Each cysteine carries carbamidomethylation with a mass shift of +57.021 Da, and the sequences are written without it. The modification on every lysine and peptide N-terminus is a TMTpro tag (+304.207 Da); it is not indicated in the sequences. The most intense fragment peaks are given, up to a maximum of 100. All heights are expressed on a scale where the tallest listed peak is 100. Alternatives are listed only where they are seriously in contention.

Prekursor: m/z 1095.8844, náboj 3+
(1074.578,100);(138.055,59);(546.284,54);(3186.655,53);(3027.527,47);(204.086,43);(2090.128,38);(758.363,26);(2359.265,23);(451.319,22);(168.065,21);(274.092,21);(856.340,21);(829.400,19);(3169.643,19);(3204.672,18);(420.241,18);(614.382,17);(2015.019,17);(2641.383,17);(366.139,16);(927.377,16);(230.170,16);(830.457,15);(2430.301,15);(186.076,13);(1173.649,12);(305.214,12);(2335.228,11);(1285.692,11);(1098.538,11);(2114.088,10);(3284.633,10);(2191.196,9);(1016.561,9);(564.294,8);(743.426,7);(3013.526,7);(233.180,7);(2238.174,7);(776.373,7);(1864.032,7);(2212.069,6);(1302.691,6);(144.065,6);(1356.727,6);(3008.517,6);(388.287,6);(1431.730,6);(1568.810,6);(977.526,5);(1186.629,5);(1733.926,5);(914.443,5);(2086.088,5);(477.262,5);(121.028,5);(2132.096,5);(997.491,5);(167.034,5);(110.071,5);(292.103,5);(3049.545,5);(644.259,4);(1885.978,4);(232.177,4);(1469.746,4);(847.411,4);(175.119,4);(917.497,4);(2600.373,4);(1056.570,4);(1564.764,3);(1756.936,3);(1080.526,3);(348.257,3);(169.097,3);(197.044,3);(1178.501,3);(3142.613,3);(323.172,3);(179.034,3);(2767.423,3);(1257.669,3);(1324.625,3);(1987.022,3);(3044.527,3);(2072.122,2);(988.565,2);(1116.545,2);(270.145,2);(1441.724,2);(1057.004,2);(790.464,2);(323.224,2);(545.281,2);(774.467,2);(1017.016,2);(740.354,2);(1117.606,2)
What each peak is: internal AP at 169.097 | internal PAT at 270.145 | tag ion at 305.214 | b1 at 420.241 | y1 at 451.319 | b2 at 477.262 | b3-H3PO4 at 546.284 | y2 at 614.382 | b3 at 644.259 | y3 at 743.426 | b5-H3PO4 at 758.363 | internal KEEV at 790.464 | b6-H3PO4 at 829.400 | y4 at 830.457 | b5 at 856.340 | b6 at 927.377 | y5 at 977.526 | b8-H3PO4 at 997.491 | internal PEKEEV at 1016.561 | y6-H2O at 1056.570 | b14++ at 1057.004 | y6 at 1074.578 | b9-H3PO4 at 1098.538 | y7 at 1173.649 | b9-H2O at 1178.501 | y8 at 1302.691 | b11-H3PO4 at 1324.625 | y9 at 1431.730 | b12-H3PO4 at 1756.936 | y10 at 1864.032 | b13-H3PO4 at 1885.978 | b14-H3PO4 at 2015.019 | y12-H2O at 2072.122 | y12 at 2090.128 | b15-H3PO4 at 2114.088 | b15 at 2212.069 | y15 at 2359.265 | y16 at 2430.301
Rank 1: DGS(ph)PDAPATPEKEEVPFSEYK, probability 0.99
Calculated mass: 3284.6312 Da; Precursor error: +0.1 ppm; Explained intensity: 48%; Bond coverage: 16 of 20; Protein: Microtubule-associated protein 2 (Map2, P15146); Residues: 1351-1371; Precursor neutral mass: 3284.631 Da; Order taken from the database: P4-D5, P7-T9, P10-E11

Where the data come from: Taxonomy: Rattus norvegicus. Recorded for this sample: material: hippocampus; time: aged (70 weeks old at start); extract: phosphopeptide enrichment; tmt mix: ethanol gavage and water gavage rats; fraction: 5. Cleaved with trypsin. Note that the instrument was Q Exactive HF.